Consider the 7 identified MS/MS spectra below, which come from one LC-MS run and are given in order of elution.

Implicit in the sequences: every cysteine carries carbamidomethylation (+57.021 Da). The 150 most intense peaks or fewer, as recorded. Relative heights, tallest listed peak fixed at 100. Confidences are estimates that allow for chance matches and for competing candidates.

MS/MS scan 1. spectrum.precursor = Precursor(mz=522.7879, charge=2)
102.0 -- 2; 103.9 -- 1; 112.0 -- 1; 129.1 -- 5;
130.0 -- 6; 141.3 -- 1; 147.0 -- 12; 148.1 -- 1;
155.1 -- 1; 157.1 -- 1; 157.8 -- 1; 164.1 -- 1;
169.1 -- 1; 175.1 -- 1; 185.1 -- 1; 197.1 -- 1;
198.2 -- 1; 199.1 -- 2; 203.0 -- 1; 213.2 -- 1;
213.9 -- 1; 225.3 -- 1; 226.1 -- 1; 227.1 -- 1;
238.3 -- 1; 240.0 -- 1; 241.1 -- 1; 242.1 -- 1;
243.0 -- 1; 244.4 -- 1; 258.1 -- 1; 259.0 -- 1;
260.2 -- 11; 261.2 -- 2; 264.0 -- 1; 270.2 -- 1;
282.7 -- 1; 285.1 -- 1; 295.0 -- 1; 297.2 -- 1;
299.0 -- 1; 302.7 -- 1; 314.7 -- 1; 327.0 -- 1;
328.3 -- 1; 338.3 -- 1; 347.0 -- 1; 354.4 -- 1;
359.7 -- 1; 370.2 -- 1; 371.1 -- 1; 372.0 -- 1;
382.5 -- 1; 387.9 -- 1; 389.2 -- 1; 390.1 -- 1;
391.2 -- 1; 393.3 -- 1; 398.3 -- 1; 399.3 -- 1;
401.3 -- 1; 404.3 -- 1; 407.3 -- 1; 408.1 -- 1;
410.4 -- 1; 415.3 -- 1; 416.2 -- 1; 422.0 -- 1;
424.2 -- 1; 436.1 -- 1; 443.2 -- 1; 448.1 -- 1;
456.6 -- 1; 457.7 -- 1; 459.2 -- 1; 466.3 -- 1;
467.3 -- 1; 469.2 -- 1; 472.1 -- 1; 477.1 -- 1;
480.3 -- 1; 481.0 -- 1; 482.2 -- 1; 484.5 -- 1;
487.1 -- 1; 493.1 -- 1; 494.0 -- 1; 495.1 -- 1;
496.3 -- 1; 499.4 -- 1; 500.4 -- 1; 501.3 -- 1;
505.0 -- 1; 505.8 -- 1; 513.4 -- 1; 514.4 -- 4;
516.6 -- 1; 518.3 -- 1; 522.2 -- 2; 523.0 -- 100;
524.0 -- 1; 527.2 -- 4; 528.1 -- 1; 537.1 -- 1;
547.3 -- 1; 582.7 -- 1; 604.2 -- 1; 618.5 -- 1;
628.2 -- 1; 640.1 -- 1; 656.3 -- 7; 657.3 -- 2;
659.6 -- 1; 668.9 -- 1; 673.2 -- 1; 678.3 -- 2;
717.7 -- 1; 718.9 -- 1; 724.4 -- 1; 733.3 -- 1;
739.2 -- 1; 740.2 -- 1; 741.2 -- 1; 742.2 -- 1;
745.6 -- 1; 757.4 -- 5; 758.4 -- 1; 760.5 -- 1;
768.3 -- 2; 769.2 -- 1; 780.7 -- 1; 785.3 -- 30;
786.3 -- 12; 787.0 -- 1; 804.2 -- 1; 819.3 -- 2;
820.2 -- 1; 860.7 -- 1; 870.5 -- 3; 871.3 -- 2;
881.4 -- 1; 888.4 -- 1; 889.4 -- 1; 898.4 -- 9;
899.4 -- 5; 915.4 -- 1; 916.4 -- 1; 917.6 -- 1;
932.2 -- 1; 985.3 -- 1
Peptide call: RQLEEEIK [99%]
Annotated peaks: 130.0 -> y1-NH3; 147.0 -> y1; 242.1 -> y2-H2O; 260.2 -> y2; 371.1 -> y3-H2O; 372.0 -> y3-H2O M+1; 389.2 -> y3; 398.3 -> b3; 399.3 -> b3 M+1; 518.3 -> y4; 527.2 -> b4; 528.1 -> b4 M+1; 656.3 -> b5; 657.3 -> b5 M+1; 757.4 -> a6; 768.3 -> b6-NH3; 769.2 -> b6-NH3 M+1; 785.3 -> b6; 786.3 -> b6 M+1; 898.4 -> b7; 899.4 -> b7 M+1

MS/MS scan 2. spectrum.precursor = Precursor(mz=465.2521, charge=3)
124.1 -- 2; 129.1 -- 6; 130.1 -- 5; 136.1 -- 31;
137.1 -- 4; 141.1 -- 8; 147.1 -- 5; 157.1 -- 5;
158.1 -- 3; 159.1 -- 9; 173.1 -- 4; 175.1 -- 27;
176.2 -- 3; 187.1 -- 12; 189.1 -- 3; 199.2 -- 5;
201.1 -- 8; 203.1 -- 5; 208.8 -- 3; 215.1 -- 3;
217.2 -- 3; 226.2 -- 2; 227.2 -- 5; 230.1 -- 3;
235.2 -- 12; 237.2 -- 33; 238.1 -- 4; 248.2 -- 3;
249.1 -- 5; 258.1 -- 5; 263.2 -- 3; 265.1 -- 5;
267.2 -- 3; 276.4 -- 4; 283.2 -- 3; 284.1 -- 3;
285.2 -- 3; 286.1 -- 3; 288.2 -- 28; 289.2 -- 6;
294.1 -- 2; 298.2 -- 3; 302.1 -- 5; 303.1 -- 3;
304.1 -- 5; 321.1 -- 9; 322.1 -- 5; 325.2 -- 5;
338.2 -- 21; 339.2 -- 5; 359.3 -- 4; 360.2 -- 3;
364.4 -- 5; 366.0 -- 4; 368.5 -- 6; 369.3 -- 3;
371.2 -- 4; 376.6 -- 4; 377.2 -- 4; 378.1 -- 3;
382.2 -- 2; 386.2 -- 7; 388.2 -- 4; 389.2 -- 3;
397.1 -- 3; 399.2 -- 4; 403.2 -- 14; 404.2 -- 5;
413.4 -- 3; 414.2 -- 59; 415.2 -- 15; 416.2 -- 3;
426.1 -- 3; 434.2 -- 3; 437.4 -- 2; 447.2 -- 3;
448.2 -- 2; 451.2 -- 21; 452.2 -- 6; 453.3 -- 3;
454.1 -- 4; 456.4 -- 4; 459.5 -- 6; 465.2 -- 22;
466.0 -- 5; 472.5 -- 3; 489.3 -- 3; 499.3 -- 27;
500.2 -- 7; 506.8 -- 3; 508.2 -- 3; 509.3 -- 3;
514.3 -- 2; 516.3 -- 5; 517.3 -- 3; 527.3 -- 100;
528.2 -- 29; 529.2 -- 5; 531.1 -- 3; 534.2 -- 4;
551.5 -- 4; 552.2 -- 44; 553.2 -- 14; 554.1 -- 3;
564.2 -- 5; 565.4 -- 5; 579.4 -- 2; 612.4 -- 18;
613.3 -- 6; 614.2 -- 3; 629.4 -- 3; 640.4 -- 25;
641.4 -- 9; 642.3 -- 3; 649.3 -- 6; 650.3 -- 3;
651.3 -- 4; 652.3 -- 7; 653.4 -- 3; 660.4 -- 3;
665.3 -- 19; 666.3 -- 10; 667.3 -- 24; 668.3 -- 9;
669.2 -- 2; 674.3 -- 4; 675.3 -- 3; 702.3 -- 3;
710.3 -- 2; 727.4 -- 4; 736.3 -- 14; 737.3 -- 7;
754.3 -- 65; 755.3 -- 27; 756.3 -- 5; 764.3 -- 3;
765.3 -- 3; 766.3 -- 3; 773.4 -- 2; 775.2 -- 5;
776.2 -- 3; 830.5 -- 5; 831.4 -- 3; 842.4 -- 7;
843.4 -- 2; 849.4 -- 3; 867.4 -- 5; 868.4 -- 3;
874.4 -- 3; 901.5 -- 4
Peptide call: RAGELLSDTIYR [99%]
Annotated peaks: 136.1 -> imm Y; 175.1 -> y1; 285.2 -> b3; 321.1 -> y2-NH3 or b6 2+; 338.2 -> y2; 414.2 -> b4; 415.2 -> b4 M+1; 451.2 -> y3; 452.2 -> y3 M+1; 499.3 -> a5; 527.3 -> b5; 528.2 -> b5 M+1; 552.2 -> y4; 553.2 -> y4 M+1; 640.4 -> b6; 641.4 -> b6 M+1; 667.3 -> y5; 668.3 -> y5 M+1; 727.4 -> b7; 736.3 -> y6-H2O; 754.3 -> y6; 755.3 -> y6 M+1; 842.4 -> b8; 843.4 -> b8 M+1; 867.4 -> y7; 868.4 -> y7 M+1

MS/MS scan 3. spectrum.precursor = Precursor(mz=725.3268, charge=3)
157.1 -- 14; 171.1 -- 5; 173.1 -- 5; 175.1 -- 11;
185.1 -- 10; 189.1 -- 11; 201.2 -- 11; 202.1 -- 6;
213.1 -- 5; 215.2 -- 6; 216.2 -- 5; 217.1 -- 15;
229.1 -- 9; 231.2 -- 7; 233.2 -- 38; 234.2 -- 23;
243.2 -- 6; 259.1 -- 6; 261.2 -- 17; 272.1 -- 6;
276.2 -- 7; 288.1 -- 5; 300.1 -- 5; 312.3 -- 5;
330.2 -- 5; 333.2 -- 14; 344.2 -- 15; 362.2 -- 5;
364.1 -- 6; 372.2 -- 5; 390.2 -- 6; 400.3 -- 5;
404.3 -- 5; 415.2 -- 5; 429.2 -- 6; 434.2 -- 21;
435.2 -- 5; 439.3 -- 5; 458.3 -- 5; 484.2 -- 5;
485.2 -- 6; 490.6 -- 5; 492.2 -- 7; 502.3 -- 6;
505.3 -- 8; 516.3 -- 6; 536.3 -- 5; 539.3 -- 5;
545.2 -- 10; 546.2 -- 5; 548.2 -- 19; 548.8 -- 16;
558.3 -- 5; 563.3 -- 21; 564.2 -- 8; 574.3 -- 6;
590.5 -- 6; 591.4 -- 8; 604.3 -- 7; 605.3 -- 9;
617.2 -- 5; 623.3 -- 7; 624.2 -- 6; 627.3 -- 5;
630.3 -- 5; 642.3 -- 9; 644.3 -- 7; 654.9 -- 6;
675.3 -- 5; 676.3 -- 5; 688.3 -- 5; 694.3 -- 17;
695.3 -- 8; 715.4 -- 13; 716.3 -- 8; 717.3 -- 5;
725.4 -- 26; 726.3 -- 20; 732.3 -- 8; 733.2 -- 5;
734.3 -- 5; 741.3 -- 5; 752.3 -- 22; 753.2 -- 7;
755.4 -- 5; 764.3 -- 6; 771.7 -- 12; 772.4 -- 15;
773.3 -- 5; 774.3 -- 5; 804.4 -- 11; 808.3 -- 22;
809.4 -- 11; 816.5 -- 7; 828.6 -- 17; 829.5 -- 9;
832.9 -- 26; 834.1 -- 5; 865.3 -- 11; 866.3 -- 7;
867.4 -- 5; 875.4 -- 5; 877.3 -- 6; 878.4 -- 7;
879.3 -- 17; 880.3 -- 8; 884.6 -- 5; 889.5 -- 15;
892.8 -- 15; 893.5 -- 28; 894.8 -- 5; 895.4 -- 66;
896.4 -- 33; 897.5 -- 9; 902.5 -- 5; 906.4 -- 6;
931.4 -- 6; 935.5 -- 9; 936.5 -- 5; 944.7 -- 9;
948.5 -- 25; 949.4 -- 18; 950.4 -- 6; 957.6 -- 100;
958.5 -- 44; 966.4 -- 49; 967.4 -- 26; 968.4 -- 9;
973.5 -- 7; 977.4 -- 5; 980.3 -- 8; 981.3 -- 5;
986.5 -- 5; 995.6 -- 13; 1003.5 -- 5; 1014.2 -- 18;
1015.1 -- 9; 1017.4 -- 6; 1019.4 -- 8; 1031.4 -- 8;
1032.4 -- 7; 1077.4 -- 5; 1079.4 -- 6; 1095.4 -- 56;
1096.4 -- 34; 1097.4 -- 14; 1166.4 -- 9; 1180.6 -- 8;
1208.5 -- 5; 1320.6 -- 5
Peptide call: SEM[+15.9949]KMEIDDLASNMETVSK [95%] / SEMKM[+15.9949]EIDDLASNMETVSK [5%]
The site of the modification is ambiguous.
Annotated peaks under the best match: 189.1 -> a2; 217.1 -> b2 or y2-NH3; 234.2 -> y2; 333.2 -> y3; 364.1 -> b3; 434.2 -> y4; 435.2 -> y4 M+1; 492.2 -> b4; 545.2 -> y5-H2O; 548.2 -> b9 2+; 563.3 -> y5; 564.2 -> y5 M+1; 623.3 -> b5; 694.3 -> y6; 695.3 -> y6 M+1; 752.3 -> b6; 753.2 -> b6 M+1; 808.3 -> y7; 809.4 -> y7 M+1; 832.9 -> y15-H2O 2+; 865.3 -> b7; 866.3 -> b7 M+1; 878.4 -> y8-NH3; 895.4 -> y8; 896.4 -> y8 M+1; 966.4 -> y9; 967.4 -> y9 M+1; 980.3 -> b8; 981.3 -> b8 M+1; 1079.4 -> y10; 1095.4 -> b9; 1096.4 -> b9 M+1; 1208.5 -> b10

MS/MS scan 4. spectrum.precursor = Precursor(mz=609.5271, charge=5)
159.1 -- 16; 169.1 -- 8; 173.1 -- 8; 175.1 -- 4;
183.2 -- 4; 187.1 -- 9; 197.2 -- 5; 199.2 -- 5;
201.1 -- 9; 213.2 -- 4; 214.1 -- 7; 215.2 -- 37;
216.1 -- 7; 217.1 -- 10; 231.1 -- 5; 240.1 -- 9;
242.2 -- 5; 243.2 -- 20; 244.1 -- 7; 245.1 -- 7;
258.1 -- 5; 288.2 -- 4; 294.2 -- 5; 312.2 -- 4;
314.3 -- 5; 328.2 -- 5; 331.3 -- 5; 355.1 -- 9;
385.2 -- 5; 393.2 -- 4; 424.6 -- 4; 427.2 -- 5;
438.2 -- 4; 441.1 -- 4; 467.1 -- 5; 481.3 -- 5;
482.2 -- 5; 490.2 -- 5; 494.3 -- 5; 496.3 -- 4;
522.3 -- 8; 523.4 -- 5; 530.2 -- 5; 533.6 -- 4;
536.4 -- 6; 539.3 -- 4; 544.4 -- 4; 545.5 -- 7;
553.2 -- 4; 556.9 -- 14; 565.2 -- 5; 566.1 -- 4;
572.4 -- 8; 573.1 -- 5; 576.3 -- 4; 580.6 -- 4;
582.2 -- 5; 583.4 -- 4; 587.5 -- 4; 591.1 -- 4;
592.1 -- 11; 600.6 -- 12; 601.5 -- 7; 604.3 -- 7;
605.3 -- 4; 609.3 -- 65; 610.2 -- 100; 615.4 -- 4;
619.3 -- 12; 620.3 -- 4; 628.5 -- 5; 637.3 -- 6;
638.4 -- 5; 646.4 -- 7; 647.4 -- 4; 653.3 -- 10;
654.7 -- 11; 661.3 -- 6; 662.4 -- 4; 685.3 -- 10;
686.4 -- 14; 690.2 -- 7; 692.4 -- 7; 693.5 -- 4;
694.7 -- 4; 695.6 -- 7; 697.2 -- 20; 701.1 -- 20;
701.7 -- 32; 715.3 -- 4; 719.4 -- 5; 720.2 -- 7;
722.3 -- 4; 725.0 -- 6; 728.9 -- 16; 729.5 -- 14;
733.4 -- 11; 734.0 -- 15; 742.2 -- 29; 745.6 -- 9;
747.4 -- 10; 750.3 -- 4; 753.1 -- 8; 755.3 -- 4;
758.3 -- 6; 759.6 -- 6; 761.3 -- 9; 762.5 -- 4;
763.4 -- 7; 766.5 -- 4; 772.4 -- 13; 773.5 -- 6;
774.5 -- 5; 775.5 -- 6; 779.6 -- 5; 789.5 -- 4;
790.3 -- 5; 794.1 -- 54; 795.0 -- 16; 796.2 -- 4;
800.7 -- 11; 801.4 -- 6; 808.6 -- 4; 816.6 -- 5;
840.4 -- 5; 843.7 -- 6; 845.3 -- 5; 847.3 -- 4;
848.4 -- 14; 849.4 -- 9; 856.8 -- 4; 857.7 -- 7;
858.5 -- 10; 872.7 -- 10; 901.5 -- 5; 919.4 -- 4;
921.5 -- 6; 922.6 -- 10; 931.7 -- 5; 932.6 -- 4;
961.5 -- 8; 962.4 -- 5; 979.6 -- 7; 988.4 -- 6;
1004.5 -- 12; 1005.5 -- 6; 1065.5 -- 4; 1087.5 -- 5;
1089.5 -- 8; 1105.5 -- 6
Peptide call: IEWSKNETVIEKPTDALQITKEEVSR [99%]
Annotated peaks: 159.1 -> imm W; 175.1 -> y1; 215.2 -> a2; 243.2 -> b2; 490.2 -> y4; 619.3 -> y5; 620.3 -> y5 M+1; 729.5 -> b12 2+ or y6-H2O; 745.6 -> y13 2+; 747.4 -> y6; 758.3 -> b6; 794.1 -> y14 2+; 848.4 -> y7; 849.4 -> y7 M+1; 921.5 -> b16 2+; 922.6 -> y16 2+; 961.5 -> y8; 962.4 -> y8 M+1; 988.4 -> b8; 1087.5 -> b9; 1089.5 -> y9

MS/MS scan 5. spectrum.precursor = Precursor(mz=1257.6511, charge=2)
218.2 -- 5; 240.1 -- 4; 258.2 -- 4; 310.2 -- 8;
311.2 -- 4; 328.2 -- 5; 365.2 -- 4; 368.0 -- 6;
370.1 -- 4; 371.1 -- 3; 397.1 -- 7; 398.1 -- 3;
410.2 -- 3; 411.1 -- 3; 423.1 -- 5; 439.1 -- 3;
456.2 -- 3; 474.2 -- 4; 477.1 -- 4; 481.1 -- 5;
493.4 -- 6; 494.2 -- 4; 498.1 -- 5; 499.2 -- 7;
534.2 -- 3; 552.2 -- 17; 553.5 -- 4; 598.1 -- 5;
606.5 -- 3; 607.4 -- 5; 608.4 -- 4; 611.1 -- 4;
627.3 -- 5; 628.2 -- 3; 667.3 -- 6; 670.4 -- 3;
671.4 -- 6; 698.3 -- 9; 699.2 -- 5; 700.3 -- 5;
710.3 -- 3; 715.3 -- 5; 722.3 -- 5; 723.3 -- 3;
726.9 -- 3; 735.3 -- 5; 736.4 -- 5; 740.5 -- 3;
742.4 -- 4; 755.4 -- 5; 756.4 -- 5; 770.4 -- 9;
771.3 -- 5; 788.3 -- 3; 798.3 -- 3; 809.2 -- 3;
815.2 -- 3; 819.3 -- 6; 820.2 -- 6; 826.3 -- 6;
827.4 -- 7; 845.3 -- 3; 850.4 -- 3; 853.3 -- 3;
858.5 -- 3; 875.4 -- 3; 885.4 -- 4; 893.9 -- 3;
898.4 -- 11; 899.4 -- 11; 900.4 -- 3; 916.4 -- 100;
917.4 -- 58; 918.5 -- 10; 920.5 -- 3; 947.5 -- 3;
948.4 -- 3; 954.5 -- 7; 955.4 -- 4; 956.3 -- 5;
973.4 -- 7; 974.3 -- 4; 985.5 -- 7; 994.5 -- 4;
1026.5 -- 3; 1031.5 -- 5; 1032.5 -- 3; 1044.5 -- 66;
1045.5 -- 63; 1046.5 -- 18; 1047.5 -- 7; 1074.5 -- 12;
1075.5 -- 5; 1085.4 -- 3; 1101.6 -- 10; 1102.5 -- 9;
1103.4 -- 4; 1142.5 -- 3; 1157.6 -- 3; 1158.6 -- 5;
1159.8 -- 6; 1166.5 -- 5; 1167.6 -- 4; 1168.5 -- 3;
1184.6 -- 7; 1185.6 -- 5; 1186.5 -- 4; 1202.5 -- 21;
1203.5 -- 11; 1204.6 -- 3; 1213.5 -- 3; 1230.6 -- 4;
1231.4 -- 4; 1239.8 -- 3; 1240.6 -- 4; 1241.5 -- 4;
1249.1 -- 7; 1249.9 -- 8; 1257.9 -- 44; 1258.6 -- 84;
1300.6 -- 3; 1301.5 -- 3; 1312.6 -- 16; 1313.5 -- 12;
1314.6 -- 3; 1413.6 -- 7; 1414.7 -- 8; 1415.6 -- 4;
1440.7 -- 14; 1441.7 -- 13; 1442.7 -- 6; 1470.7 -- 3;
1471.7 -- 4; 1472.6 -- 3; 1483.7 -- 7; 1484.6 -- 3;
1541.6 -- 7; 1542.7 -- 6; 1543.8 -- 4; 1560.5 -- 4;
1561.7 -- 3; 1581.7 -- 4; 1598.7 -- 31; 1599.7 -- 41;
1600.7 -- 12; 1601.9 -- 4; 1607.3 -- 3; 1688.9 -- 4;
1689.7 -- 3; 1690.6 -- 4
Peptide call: KGLAEQQAQFTPLADPPDIEFAK [98%]
Annotated peaks: 218.2 -> y2; 365.2 -> y3; 370.1 -> b4; 477.1 -> y4-NH3; 481.1 -> b5-H2O; 499.2 -> b5; 607.4 -> y5; 627.3 -> b6; 722.3 -> y6; 755.4 -> b7; 798.3 -> a8; 819.3 -> y7; 826.3 -> b8; 898.4 -> y8-H2O; 899.4 -> y8-NH3; 900.4 -> y8-NH3 M+1; 916.4 -> y8; 917.4 -> y8 M+1; 954.5 -> b9; 955.4 -> b9 M+1; 1031.5 -> y9; 1032.5 -> y9 M+1; 1085.4 -> y10-NH3; 1101.6 -> b10; 1102.5 -> y10; 1103.4 -> y10 M+1; 1202.5 -> b11; 1203.5 -> b11 M+1; 1312.6 -> y12; 1313.5 -> y12 M+1; 1413.6 -> y13; 1483.7 -> b14; 1484.6 -> b14 M+1; 1581.7 -> b15-NH3; 1598.7 -> b15; 1688.9 -> y15

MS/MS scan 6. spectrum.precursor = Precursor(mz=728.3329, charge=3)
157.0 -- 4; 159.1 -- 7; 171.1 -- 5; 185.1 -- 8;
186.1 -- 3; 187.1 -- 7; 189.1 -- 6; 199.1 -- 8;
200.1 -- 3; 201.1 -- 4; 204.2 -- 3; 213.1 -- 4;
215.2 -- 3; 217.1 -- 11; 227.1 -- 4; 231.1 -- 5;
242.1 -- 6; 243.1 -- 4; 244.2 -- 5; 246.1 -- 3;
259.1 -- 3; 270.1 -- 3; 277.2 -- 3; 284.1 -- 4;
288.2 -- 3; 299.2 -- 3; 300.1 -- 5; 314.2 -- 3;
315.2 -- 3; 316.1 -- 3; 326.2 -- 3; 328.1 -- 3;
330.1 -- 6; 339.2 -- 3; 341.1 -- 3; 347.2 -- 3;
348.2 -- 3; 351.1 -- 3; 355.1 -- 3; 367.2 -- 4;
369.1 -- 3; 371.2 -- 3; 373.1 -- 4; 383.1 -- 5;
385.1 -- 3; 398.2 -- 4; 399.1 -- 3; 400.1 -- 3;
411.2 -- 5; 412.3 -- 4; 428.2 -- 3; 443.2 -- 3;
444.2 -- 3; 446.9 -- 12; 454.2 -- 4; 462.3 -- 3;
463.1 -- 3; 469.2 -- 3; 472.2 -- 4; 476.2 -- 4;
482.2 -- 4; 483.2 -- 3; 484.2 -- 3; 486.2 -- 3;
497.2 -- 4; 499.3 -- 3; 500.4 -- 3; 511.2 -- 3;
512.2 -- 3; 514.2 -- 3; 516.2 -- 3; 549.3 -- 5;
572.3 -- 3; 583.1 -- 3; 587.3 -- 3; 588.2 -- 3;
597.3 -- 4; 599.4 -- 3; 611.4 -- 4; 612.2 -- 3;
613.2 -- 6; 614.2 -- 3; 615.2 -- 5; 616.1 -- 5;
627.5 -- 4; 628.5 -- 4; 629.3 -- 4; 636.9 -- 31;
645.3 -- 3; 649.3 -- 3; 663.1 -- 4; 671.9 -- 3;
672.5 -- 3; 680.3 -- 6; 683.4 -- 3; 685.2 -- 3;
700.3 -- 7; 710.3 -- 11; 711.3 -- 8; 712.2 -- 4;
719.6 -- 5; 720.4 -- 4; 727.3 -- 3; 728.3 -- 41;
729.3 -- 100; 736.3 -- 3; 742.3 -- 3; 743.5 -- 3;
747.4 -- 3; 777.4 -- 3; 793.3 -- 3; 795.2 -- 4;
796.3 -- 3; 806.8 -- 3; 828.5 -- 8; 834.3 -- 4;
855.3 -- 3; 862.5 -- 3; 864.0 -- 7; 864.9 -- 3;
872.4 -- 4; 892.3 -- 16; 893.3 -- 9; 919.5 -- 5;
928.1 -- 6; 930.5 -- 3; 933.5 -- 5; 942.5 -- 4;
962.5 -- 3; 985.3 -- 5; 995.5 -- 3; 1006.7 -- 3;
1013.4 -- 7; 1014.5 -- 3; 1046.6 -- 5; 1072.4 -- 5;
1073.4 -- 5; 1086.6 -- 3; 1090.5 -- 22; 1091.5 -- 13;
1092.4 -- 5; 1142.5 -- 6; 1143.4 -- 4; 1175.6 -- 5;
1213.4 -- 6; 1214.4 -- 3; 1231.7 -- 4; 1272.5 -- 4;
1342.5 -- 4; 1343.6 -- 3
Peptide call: EEGLAYIWMPTPDMSTEGR [99%]
Annotated peaks: 159.1 -> imm W; 259.1 -> b2; 446.9 -> y8 2+; 462.3 -> y4; 497.2 -> y9 2+; 549.3 -> y5; 611.4 -> y11 2+; 680.3 -> y6; 795.2 -> y7; 892.3 -> y8; 893.3 -> y8 M+1; 962.5 -> b8; 1090.5 -> y10; 1091.5 -> y10 M+1

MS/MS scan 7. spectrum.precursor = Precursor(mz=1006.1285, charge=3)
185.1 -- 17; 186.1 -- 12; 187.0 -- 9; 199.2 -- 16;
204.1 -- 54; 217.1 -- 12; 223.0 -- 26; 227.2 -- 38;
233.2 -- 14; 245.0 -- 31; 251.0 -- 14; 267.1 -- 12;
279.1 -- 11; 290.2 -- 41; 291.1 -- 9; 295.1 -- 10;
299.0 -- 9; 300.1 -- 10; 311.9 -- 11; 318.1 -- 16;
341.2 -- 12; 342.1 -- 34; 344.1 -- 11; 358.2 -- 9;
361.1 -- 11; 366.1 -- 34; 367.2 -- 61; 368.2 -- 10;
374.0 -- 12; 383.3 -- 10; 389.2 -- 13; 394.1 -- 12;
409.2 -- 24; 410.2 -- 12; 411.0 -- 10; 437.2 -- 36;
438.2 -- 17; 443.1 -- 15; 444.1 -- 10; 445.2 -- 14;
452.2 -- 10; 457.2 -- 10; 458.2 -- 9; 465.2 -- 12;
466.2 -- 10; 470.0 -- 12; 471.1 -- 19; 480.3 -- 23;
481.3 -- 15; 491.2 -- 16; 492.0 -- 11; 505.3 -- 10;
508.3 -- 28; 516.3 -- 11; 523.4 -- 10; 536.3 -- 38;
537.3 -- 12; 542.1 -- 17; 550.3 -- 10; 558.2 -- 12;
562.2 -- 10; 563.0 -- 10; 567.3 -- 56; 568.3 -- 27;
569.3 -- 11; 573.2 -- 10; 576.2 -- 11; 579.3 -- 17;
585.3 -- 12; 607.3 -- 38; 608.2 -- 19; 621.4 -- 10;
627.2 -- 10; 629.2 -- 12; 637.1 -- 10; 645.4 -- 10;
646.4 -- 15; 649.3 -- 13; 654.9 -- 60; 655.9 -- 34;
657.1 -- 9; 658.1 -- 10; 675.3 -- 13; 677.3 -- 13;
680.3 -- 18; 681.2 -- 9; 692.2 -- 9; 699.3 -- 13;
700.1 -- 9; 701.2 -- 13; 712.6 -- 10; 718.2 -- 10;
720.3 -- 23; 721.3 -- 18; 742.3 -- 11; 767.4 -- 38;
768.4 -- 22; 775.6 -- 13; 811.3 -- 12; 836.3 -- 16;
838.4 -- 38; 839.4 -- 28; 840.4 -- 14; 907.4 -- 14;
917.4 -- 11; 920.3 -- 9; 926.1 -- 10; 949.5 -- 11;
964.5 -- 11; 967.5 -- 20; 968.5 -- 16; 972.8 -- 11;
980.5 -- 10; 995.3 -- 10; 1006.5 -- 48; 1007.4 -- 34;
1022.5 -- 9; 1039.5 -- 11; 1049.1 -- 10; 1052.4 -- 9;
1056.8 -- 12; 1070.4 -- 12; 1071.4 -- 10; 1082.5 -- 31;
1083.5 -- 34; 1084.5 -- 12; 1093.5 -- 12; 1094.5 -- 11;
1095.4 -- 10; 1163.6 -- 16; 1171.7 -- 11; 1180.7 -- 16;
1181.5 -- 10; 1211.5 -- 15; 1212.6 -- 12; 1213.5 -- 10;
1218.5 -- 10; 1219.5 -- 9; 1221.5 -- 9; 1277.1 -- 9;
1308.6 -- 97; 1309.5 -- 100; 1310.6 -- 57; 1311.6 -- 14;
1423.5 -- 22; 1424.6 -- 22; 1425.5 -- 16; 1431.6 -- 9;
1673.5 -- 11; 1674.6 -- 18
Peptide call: AAFFVALDEESYSYDPEDEASLSLYGK [99%]
Annotated peaks: 204.1 -> y2; 290.2 -> b3; 367.2 -> y3; 368.2 -> y3 M+1; 437.2 -> b4; 480.3 -> y4; 536.3 -> b5; 537.3 -> b5 M+1; 550.3 -> y5-NH3; 567.3 -> y5; 568.3 -> y5 M+1; 607.3 -> b6; 608.2 -> b6 M+1; 654.9 -> y12 2+; 680.3 -> y6; 681.2 -> y6 M+1; 712.6 -> y13 2+; 720.3 -> b7; 767.4 -> y7; 768.4 -> y7 M+1; 838.4 -> y8; 949.5 -> y9-H2O; 964.5 -> b9; 967.5 -> y9; 1082.5 -> y10; 1093.5 -> b10; 1211.5 -> y11; 1212.6 -> y11 M+1; 1308.6 -> y12; 1309.5 -> y12 M+1; 1423.5 -> y13; 1424.6 -> y13 M+1

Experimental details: organism=Homo sapiens. Sample details: material: skeletal muscle biopsy; clinical group: healthy (no neuromuscular disorder); extract: whole tissue protein lysate, tryptic digest. Cleaved with trypsin. The spectra come from Orbitrap Fusion Lumos, and fragmentation was by HCD. Fragment masses are of low resolution, good to about 0.5 m/z.